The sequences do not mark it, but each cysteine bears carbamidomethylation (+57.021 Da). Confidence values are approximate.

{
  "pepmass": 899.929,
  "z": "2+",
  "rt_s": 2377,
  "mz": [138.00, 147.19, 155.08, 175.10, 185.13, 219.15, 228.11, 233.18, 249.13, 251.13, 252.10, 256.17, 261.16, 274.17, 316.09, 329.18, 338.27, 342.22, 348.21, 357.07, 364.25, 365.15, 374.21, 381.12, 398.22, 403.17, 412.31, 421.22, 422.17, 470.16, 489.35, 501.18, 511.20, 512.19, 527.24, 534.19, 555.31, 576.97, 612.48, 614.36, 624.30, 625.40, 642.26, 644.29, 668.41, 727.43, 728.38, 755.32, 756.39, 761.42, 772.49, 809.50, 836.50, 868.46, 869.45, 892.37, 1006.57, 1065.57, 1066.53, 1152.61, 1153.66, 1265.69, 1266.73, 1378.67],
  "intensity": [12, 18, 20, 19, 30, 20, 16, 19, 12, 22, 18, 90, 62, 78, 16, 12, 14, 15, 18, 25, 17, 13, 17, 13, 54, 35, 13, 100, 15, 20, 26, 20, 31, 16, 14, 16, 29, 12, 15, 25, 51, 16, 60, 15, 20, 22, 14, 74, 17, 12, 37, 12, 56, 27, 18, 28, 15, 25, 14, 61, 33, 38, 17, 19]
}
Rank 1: DSAM[+15.9949]LLSGCSHLLHNK
How sure: 99%
Mods: oxidation on M4; Chemical formula: C74H123N23O25S2; Monoisotopic mass: 1797.8502 Da; Share of listed intensity explained: 49%; Backbone bonds with an ion: 11 of 15; Source protein: UDP-glucuronosyltransferase 1A1 (UGT1A1, P22309); Protein positions: 119-134; Taxon: Homo sapiens; Observed mass: 1797.843 Da
Peak labels:
- 421.22: b4
- 256.17: b3-H2O
- 274.17: b3
- 261.16: y2
- 1152.61: y10
- 398.22: y3
- 624.30: y5
- 1265.69: y11
- 403.17: b4-H2O
- 1153.66: y10+i
- 511.20: y4
- 185.13: b2-H2O
- 1065.57: y9
- 1378.67: y12
- 175.10: a2
- 147.19: y1
- 1266.73: y11+i
- 534.19: b5
- 625.40: y5+i
- 422.17: b4+i
- 1066.53: y9+i
- 761.42: y6
- 576.97: y10^2

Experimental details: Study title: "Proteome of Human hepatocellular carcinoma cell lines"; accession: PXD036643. Sample: Homo sapiens. Proteins were proteolysed with trypsin. Note that the data were acquired on Q Exactive HF with HCD fragmentation. Expect fragment mass errors of up to 0.5 m/z.